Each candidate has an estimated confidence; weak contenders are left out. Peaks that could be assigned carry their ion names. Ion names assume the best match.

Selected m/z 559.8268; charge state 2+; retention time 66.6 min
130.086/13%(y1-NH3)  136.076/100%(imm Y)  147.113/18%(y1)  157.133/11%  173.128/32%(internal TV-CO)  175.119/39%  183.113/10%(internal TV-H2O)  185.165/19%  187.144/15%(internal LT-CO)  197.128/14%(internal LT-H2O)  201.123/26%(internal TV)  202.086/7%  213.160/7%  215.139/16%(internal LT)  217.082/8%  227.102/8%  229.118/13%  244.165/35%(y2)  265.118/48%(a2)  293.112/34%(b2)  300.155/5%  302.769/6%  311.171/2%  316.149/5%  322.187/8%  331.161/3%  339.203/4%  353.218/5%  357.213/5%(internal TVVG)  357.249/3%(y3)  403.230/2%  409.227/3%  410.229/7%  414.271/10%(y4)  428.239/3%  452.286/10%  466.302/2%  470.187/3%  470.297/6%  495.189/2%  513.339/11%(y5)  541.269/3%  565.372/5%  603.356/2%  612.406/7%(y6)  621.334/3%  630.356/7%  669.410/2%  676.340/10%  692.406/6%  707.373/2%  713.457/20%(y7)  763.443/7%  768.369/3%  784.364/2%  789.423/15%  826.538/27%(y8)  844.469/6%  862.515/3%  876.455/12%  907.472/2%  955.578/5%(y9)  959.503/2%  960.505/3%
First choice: YELTVVGLPK
Certainty: 99%
Modified residues: none
Explained intensity: 61%
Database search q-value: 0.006
Observed mass: 1117.639 Da
Residues whose order the peaks leave open: none

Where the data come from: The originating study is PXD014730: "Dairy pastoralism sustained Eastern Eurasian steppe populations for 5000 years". The sample was digested using trypsin. Acquisition was done on Q Exactive.